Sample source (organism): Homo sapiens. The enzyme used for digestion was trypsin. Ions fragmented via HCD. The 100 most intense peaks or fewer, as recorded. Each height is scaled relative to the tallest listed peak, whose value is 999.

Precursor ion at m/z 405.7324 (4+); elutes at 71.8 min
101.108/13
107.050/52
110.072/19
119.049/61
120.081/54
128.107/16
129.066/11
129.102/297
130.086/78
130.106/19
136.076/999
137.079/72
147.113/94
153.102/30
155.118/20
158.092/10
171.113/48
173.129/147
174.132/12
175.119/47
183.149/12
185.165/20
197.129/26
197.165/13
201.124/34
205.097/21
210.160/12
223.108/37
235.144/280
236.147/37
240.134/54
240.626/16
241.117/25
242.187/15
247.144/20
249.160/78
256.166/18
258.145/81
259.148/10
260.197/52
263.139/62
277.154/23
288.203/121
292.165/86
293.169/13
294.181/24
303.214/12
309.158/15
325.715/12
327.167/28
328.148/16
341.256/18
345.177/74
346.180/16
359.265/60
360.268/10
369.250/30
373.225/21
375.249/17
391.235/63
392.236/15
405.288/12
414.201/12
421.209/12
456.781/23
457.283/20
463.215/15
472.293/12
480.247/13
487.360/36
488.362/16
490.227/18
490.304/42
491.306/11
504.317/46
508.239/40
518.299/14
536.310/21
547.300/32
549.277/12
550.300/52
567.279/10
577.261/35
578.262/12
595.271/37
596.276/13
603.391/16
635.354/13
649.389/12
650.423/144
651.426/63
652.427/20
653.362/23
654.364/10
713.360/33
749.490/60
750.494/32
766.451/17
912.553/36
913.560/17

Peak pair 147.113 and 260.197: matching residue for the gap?
The interval measures 113.084 and matches leucine or isoleucine (L/I), residue mass 113.084.

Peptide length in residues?
Residue count: 13.

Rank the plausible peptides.
KESYSIYVYKVLK [0.99]

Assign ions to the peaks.
147.113 = y_1 | 260.197 = y_2 | 359.265 = y_3 | 487.360 = y_4 | 650.423 = y_5 | 325.715 = y_5++ | 749.490 = y_6 | 375.249 = y_6++ | 912.553 = y_7 | 456.781 = y_7++ | 258.145 = b_2 | 345.177 = b_3 | 508.239 = b_4 | 595.271 = b_5 | 567.279 = b_9++ | 129.102 = y_1-H2O | 130.086 = y_1-NH3 | 242.187 = y_2-H2O | 341.256 = y_3-H2O | 240.134 = b_2-H2O | 241.117 = b_2-NH3 | 327.167 = b_3-H2O | 328.148 = b_3-NH3 | 490.227 = b_4-H2O | 577.261 = b_5-H2O | 101.108 = a_1 | 480.247 = a_4 | 173.129 = int(SI-CO) | 201.124 = int(SI) | 235.144 = int(YV-CO) | 249.160 = int(IY-CO) | 263.139 = int(YV) | 277.154 = int(IY) | 292.165 = int(YK) | 391.235 = int(VYK) | 490.304 = int(VYKV) | 504.317 = int(YKVL) | 136.076 = immonium Y | 130.106 = y_1-H2O M+1 | 137.079 = immonium Y M+1 | 174.132 = int(SI-CO) M+1 | 236.147 = int(YV-CO) M+1 | 259.148 = b_2 M+1 | 293.169 = int(YK) M+1 | 346.180 = b_3 M+1 | 360.268 = y_3 M+1 | 392.236 = int(VYK) M+1 | 457.283 = y_7++ M+1 | 488.362 = y_4 M+1 | 491.306 = int(VYKV) M+1 | 578.262 = b_5-H2O M+1 | 596.276 = b_5 M+1 | 651.426 = y_5 M+1 | 652.427 = y_5 M+2 | 750.494 = y_6 M+1 | 913.560 = y_7 M+1